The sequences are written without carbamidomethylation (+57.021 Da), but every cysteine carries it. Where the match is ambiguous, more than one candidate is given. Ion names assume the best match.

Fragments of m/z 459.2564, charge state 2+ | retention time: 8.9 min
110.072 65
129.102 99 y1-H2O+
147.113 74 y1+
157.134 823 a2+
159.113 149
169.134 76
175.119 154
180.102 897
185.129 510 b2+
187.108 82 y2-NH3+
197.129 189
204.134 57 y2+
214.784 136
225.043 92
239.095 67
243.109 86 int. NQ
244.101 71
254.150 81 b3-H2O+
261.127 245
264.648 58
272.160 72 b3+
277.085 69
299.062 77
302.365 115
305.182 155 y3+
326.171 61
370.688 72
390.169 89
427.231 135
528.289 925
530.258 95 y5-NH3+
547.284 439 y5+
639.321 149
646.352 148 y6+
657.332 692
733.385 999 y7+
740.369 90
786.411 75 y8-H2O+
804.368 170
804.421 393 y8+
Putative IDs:
#1 LASVNQTGK (99%)
Modified residues: none; Intensity explained: 46%; Bonds covered: 7 of 8; Protein: Lpg0081 family Dot/Icm T4SS effector (JBJ86_11830, A0AAN5T1D1); Position in protein: 257-265; Protein's organism: Legionella pneumophila; Specificity: one end was not made by the enzyme

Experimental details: Sample origin: Legionella pneumophila. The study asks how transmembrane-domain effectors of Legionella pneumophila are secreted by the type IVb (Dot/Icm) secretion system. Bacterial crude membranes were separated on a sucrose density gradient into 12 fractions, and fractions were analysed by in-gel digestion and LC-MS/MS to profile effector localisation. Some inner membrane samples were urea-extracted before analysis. The protein sample was treated with trypsin for digestion. Instrument: Q Exactive; fragmentation: HCD.